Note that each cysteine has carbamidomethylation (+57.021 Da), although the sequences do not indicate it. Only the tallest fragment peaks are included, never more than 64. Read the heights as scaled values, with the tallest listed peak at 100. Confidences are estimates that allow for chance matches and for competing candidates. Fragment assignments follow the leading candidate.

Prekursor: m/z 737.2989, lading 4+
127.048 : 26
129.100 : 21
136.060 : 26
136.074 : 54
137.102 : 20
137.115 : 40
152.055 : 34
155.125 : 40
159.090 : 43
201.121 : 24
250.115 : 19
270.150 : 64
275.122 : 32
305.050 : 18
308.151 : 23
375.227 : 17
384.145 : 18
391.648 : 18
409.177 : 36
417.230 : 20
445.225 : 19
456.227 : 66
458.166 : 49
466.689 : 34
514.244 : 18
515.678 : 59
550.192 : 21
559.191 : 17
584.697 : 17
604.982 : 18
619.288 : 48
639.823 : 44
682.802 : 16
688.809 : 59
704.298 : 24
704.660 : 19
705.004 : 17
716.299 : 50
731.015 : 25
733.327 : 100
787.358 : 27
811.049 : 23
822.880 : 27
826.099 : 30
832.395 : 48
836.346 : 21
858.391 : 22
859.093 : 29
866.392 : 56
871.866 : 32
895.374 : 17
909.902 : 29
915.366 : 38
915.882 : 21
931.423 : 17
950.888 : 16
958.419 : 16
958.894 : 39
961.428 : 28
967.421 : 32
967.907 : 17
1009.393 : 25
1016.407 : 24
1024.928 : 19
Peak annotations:
  733.327 y5+
  456.227 y3+
  270.150 y2+
  515.678 b9++
  866.392 y14-H3PO4++
  136.074 imm Y
  458.166 b8++
  619.288 y4+
  832.395 y6+
  159.090 imm W
  137.115 y1-H2O+
  155.125 y1+
  958.894 y15++
  409.177 b8-H3PO4++
  466.689 b9-H3PO4++
  871.866 y13++
  967.421 y16-H3PO4++
  275.122 internal HH
  909.902 y15-H3PO4++
  961.428 y7+
  822.880 y13-H3PO4++
  787.358 y12-H3PO4++
  1016.407 y16++
  308.151 b6-H3PO4++
  836.346 y12++
  550.192 b10-H2O++
  417.230 a4+
  1024.928 y17-H3PO4++
  445.225 b4+
  514.244 b5-H3PO4+
  391.648 b7-H2O++
  967.907 y16-H3PO4++ isotope
  559.191 b10++
Best hit: IGHHS[Phospho]TSDDSSAYR[Label:13C(6)15N(4)]S[Phospho]VDEVNYWDK[Label:13C(6)15N(2)] - moderate / IGHHSTS[Phospho]DDSSAYR[Label:13C(6)15N(4)]S[Phospho]VDEVNYWDK[Label:13C(6)15N(2)] - very low / IGHHST[Phospho]SDDSSAYR[Label:13C(6)15N(4)]S[Phospho]VDEVNYWDK[Label:13C(6)15N(2)] - very low
Protein match: 2-oxoisovalerate dehydrogenase subunit alpha, mitochondrial (BCKDHA, P12694)
Species: Homo sapiens
Neutral mass: 2945.166 Da

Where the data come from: Derived from Homo sapiens. Instrument of acquisition: Orbitrap Fusion.